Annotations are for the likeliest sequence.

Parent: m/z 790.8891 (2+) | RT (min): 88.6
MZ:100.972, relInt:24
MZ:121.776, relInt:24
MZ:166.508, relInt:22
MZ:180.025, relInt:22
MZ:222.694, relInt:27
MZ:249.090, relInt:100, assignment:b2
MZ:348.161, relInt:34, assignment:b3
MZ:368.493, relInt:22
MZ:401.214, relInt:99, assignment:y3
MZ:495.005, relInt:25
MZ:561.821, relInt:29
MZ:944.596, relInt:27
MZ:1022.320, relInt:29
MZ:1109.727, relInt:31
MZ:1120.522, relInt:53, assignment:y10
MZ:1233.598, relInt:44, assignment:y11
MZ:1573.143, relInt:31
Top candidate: TM[Oxidation]VLGDDSVFVPER
Confidence in the match: 0.90
Close rivals: nothing close
PTMs: oxidation on M2 | Formula: C68H109N17O24S | Monoisotopic mass: 1579.7552 Da | Bonds covered: 4 of 13 | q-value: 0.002 | From protein: Mitotic checkpoint serine/threonine-protein kinase bub-1 (bub-1, Q21776) | Location: 415-428 | Species: Caenorhabditis elegans | Measured neutral mass: 1579.764 Da | Order not fixed by the main ion series: T1-M2, G5-V11, P12-R14

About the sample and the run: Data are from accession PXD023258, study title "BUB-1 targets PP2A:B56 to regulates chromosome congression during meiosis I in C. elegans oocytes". Biological source: Caenorhabditis elegans. The study asks how PP2A:B56 is recruited to meiotic chromosomes in C. elegans oocytes and whether BUB-1 is phosphorylated within its LxxIxE motif. Endogenous GFP-tagged BUB-1 was immunoprecipitated from embryo extracts, gel bands were digested and phosphopeptides were enriched and analysed by LC-MS/MS to map phosphosites. Experimental condition: material: embryo extract; genotype: endogenous GFP-tagged BUB-1; treatment: GFP nanobody pull-down. The digestion used trypsin. Recorded on Q Exactive Plus.